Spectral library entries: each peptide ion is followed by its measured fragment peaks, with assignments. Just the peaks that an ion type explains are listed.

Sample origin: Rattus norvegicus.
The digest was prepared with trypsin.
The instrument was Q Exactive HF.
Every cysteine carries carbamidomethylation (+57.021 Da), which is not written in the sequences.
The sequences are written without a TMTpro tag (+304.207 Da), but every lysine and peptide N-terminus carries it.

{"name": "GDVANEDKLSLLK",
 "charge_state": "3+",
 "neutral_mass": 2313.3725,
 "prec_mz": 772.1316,
 "mz_values": [305.2142,451.3194,477.2625,564.4034,576.3307,647.3682,677.4882,761.4095,764.5197,877.6032,890.4509,1005.4835,1309.9056,1424.9330,1437.7814,1522.8741,1550.8655,1619.8817,1637.8984,1668.0190,1732.9688,1739.0555,1750.9827,1838.1219,1864.0668],
 "intensity_values": [38,100,51,47,23,26,27,15,71,30,20,67,68,19,52,17,47,18,50,12,20,20,45,30,50],
 "ann": ["cleaved tag","y(1)","b(2)","y(2)","b(3)","b(4)","y(3)","b(5)","y(4)","y(5)","b(6)","b(7)","y(6)","y(7)","b(8)","a(9)","b(9)","b(10)-18","b(10)","y(9)","b(11)-18","y(10)","b(11)","y(11)","b(12)"]}
Conf.: almost certain, 99%

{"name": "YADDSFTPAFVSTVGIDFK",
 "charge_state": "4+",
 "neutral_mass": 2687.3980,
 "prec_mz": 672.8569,
 "mz_values": [120.0807,136.0757,141.1022,143.1179,169.0971,171.1127,235.1077,270.1445,305.2144,316.1657,415.2339,451.3198,468.2778,539.3139,598.3881,654.3414,696.3878,713.4158,769.3685,828.4032,838.3901,856.4003,883.5210,975.4745,985.4569,1003.4690,1086.5062,1104.5172,1254.5950,1272.6025,1344.6971,1401.6639],
 "intensity_values": [100,32,6,10,16,5,7,5,14,18,7,60,10,10,31,12,18,34,31,4,26,41,15,7,5,17,14,27,8,5,9,4],
 "ann": ["imm. F","imm. Y","internal PA-28","internal GI-28","internal PA","internal GI","internal SF","internal TPA","cleaved tag","internal PAF","internal PAFV","y(1)","b(1)","b(2)","y(2)","b(3)","y(3)-17","y(3)","b(4)","a(5)","b(5)-18","b(5)","y(5)","a(6)","b(6)-18","b(6)","b(7)-18","b(7)","b(9)-18","b(9)","parent^2","b(10)-18"]}
Conf.: almost certain, 99%

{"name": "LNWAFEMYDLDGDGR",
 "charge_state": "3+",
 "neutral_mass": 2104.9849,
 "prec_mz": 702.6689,
 "mz_values": [120.0807,136.0756,158.0922,159.0915,175.1188,191.1177,215.1137,219.1127,232.1402,249.1232,277.1182,279.0974,305.2143,390.3034,404.1886,410.1376,418.2982,502.1886,519.2153,532.3411,632.2994,690.4257,718.4203,747.3264,761.4623,772.4312,789.4572,908.5299,910.3892,936.5255,1037.5732,1041.4301,1065.5687,1152.4609,1170.4727,1196.6094,1317.5417],
 "intensity_values": [81,23,4,42,6,4,3,3,48,8,18,5,4,3,40,4,16,3,17,62,37,22,71,42,7,5,100,4,52,18,3,35,26,7,20,3,20],
 "ann": ["imm. F","imm. Y","y(1)-17","imm. W","y(1)","internal AF-28","y(2)-17","internal AF","y(2)","internal FE-28","internal FE","internal YD","cleaved tag","a(1)","y(4)","internal MYD","b(1)","y(5)-17","y(5)","b(2)","y(6)","a(3)","b(3)","y(7)","a(4)","b(4)-17","b(4)","a(5)","y(8)","b(5)","a(6)","y(9)","b(6)","y(10)-18","y(10)","b(7)","y(11)"]}
Conf.: almost certain, 99%

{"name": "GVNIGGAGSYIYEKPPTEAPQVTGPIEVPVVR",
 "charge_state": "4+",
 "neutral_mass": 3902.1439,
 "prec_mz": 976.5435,
 "mz_values": [136.0756,175.1189,198.1236,226.1186,305.2145,325.1872,362.2361,397.2078,425.2032,426.2349,453.2823,461.3047,470.3089,496.2411,562.3527,569.3776,575.3480,660.4376,688.4326,698.4209,725.4167,745.4533,802.4746,811.5052,838.5009,873.5119,908.5576,930.5338,965.5790,989.5714,999.5554,1017.5654,1066.6267,1152.6388,1162.6185,1165.6954,1180.6290,1293.7148,1373.7823,1390.8073,1461.8440,1886.0405,1990.1281,2018.1215,2318.3420,2442.3157,2447.3862,2513.3552,2723.5310],
 "intensity_values": [48,9,4,25,23,12,4,4,16,4,5,12,30,33,15,23,32,6,36,19,27,38,58,5,10,43,46,26,39,6,47,23,39,4,16,12,12,9,4,33,5,54,19,100,10,10,4,12,4],
 "ann": ["imm. Y","y(1)","internal PQ-28","internal PQ","cleaved tag","internal PQV","b(1)","internal GPIE","internal PPTE","internal PQVT","y(4)-17","b(2)","y(4)","internal PPTEA","internal EK","y(5)","b(3)","a(4)","b(4)","y(6)","internal YEK","b(5)","b(6)","y(7)","internal IYEK","b(7)","y(8)","b(8)","y(9)","a(9)","b(9)-18","b(9)","y(10)","a(10)","b(10)-18","y(11)","b(10)","b(11)","y(13)-17","y(13)","y(14)","y(18)","a(14)","b(14)","y(19)","b(18)","y(20)","b(19)","y(22)"]}
Conf.: almost certain, 99%

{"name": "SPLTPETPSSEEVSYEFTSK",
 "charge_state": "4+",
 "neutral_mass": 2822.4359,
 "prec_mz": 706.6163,
 "mz_values": [120.0808,136.0757,199.1078,227.1027,305.2146,328.1504,392.2468,401.1660,451.3201,530.2101,538.3524,574.3891,602.3835,629.2786,639.4008,675.4370,685.4214,703.4315,768.4593,786.4683,897.5004,915.5117,929.5267,1030.5753,1078.5759,1165.6077,1541.7738],
 "intensity_values": [43,41,9,20,12,18,37,6,59,15,57,11,48,9,44,9,13,100,7,34,6,13,15,20,6,11,11],
 "ann": ["imm. F","imm. Y","internal TP","internal PE","cleaved tag","internal TPE","b(1)","internal PSSE","y(1)","internal PSSEE","y(2)","a(3)","b(3)","internal PSSEEV","y(3)","a(4)","b(4)-18","b(4)","y(4)-18","y(4)","y(5)-18","y(5)","b(6)","b(7)","y(6)","y(7)","b(12)-18"]}
Conf.: almost certain, 99%